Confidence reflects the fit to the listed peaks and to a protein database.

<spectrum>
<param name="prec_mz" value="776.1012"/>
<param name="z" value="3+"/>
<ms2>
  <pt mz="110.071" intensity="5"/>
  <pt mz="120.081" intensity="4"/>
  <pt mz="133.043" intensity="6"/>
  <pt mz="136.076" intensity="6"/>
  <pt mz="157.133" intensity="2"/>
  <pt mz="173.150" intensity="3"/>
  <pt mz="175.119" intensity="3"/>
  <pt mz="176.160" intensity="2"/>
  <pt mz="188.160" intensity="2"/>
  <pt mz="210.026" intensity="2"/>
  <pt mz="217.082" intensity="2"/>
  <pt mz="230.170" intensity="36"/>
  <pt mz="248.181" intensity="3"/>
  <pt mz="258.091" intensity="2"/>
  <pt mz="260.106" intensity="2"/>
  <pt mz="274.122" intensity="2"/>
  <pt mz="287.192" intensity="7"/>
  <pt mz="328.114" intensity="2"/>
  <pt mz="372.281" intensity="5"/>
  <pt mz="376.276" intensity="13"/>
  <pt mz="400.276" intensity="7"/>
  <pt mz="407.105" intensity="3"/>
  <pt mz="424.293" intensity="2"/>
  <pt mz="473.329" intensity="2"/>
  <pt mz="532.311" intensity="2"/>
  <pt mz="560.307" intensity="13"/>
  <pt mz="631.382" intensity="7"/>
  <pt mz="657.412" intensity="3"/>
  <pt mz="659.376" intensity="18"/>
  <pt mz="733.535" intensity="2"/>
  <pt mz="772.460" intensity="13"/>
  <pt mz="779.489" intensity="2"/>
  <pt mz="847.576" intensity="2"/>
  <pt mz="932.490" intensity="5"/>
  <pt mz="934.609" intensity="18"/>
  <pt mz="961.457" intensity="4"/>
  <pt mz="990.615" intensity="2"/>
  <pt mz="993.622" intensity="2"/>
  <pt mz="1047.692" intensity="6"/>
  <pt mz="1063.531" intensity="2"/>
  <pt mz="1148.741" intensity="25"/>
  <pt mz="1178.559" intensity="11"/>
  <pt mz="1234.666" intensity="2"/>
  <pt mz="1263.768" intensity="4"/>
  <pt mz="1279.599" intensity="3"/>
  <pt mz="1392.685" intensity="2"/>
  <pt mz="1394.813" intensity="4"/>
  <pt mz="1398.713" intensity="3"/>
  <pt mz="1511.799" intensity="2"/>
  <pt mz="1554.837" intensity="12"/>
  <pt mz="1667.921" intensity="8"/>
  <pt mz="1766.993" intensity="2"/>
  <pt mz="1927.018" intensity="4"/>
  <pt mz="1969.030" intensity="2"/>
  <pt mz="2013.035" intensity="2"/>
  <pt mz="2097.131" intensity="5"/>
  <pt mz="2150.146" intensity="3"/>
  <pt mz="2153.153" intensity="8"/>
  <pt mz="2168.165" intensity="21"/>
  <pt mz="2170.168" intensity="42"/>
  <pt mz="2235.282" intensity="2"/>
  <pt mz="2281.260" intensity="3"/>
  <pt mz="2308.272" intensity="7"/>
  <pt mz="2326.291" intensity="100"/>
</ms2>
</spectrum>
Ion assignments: 133.043 Imm-C(cam); 230.170 cleaved tag; 287.192 b1; 372.281 a2; 376.276 y1; 400.276 b2; 407.105 int C(+57.02)MD; 424.293 y3++; 532.311 a3; 560.307 b3; 631.382 a4; 659.376 b4; 733.535 y2; 772.460 b5; 847.576 y3; 932.490 b6; 934.609 y4; 1047.692 y5; 1063.531 b7; 1148.741 y6; 1178.559 b8; 1263.768 y7; 1279.599 b9; 1392.685 b10; 1394.813 y8; 1554.837 y9; 1667.921 y10; 1766.993 y11; 1927.018 y12; 2326.291 precursor
Proposed sequence: (+229.16)-GIC(+57.02)VIC(+57.02)MDTISNK(+229.16)K(+229.16)
Estimated probability: 99%
Formula: C91[13C]12H179N22[15N]3O28S3; Calculated monoisotopic mass: 2325.2827 Da; Source protein: E3 ubiquitin-protein ligase DTX3L (DTX3L, Q8TDB6); Neutral mass: 2325.282 Da

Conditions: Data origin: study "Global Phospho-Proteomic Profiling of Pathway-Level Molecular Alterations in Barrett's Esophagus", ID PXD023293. The sample originates from Homo sapiens. Recorded for this sample: material: esophageal biopsy; multiplexed: Barrett's esophagus, paired adjacent normal and non-Barrett's control biopsies. Proteolysis: trypsin. MS instrument: Q Exactive HF-X. The software merged each recognised isotope cluster into one peak at charge 1.